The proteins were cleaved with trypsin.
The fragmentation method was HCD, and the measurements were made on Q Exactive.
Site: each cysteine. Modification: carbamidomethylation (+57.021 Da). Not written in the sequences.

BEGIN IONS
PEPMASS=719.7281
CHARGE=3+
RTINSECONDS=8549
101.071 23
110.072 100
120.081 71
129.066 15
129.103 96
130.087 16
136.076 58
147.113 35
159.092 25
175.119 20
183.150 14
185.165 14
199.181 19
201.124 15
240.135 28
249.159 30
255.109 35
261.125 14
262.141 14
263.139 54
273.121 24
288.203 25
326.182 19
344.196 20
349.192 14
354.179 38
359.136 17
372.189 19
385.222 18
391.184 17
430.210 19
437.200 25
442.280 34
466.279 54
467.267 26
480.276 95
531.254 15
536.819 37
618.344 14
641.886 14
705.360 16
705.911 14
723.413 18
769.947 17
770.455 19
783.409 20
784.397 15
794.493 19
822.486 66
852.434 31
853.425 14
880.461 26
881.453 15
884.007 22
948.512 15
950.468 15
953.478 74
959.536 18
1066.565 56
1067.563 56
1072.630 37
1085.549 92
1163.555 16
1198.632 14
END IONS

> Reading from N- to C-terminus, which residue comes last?
The residue is aspartate (D).

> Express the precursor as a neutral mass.
The expression (m/z − 1.00728) × 3 evaluates to 2156.162 Da.

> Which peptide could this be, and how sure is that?
1. LRDPLQVHLPIQQIDEKD: confident

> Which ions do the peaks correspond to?
101.071 -> Q immonium, 110.072 -> H immonium, 262.141 -> y2, 385.222 -> b3, 391.184 -> y3, 480.276 -> b8(2+), 536.819 -> b9(2+), 641.886 -> b11(2+), 705.911 -> b12(2+), 723.413 -> b6, 769.947 -> b13(2+), 770.455 -> b13(2+)+i, 794.493 -> a7, 822.486 -> b7, 884.007 -> b15(2+), 948.512 -> b16(2+), 959.536 -> b8, 1072.630 -> b9, 1085.549 -> y9, 1198.632 -> y10

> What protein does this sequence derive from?
Calcium uniporter protein (MCU, A0A8V0ZQG9, Gallus gallus), residues 336 to 353.

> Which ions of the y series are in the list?
y2, y3, y9 and y10.

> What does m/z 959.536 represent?
At m/z 959.536 the ion is b8, which denotes the first 8 residues (LRDPLQVH), charge 1+.